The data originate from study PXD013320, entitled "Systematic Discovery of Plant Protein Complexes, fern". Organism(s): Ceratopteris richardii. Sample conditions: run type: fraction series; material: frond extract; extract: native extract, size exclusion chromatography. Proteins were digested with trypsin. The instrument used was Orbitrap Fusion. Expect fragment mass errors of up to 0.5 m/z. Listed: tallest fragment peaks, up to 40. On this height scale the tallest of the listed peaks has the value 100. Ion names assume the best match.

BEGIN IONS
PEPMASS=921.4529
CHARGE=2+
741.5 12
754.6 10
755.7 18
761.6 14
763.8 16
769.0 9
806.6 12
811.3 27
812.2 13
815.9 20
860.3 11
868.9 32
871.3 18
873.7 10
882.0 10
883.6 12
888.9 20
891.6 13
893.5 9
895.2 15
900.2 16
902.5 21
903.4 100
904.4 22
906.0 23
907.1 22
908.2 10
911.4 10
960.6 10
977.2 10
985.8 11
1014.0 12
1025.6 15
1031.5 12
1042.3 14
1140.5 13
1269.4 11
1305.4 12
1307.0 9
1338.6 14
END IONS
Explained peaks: 811.3 y7, 1025.6 y9, 1140.5 y10, 1269.4 y11, 1031.5 b9, 812.2 y7 iso1
Possible sequences: {"IVMTQEDTLYEGSISR": "80%", "something unlisted": "20%"}
Neutral mass: 1840.891 Da